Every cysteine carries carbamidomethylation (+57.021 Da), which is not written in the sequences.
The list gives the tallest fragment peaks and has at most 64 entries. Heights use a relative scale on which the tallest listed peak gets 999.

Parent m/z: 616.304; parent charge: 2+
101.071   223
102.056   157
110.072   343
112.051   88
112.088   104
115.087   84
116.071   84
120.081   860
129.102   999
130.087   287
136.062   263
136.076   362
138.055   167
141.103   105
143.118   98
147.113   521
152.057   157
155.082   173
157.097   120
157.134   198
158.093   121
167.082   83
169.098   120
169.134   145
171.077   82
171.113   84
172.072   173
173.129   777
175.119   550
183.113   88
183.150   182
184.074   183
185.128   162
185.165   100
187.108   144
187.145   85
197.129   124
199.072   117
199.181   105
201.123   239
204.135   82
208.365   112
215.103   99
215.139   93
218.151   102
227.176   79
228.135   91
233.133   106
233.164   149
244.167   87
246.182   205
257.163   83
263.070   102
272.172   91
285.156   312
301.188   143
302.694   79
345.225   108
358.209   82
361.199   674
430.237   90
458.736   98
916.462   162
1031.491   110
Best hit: TVDGPSAKDWR
Probability correct: 0.90
PTMs: none; Chemical formula: C53H82N16O18; Intensity explained: 24%; Bonds covered: 4 of 10; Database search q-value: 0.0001; Source protein: Glyceraldehyde-3-phosphate dehydrogenase (gpd-1, P54118); Taxon: Neurospora crassa
Fragment annotation: 173.13 -> a2 | 361.20 -> y2 | 175.12 -> y1 | 201.12 -> b2 | 916.46 -> y8 | 158.09 -> y1-NH3 | 1031.49 -> y9 | 112.09 -> imm(R-NH3) | 458.74 -> y8²⁺ | 183.11 -> b2-H2O

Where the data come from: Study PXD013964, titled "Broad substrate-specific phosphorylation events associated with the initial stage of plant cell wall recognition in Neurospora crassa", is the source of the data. Sample organism: Neurospora crassa. Conditions of this sample: strain: FGSC 2489; genotype: wild type; medium: Vogel's salts, pre-grown on 2% sucrose; treatment: glucomannodextrins; dose: 2 mM; time: 2 minute; extract: IMAC phosphopeptide enrichment. Proteolysis: trypsin. Mass spectrometer used: Q Exactive.